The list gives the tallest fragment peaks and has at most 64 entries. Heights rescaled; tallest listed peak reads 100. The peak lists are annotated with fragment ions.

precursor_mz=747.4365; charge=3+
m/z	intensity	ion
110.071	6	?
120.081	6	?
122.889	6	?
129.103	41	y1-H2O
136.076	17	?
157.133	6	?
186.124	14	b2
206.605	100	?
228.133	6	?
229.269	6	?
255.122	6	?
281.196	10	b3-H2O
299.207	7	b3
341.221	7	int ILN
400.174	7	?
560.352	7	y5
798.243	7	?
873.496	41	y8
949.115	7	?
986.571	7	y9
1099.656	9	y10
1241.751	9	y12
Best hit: GKILNITQMAALLGQQSIRGK
How sure: good, 90%
Chemical formula: C97H174N30O28S
Monoisotopic mass: 2239.2835 Da
Share of listed intensity explained: 46%
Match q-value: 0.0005

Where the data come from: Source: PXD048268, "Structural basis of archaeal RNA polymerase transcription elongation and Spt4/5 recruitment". The sample originates from Pyrococcus furiosus. The sample: material: His-tag affinity eluate from cell lysate; genotype: His-tagged rpoD (RNA polymerase subunit D); treatment: pulldown bait: His-tagged RNA polymerase; time: 12 hours growth; medium: half-strength SME with yeast extract, peptone, pyruvate; setting: 95 °C, anaerobic. Cleaved with trypsin. The mass spectrometer used for acquisition was Q Exactive HF.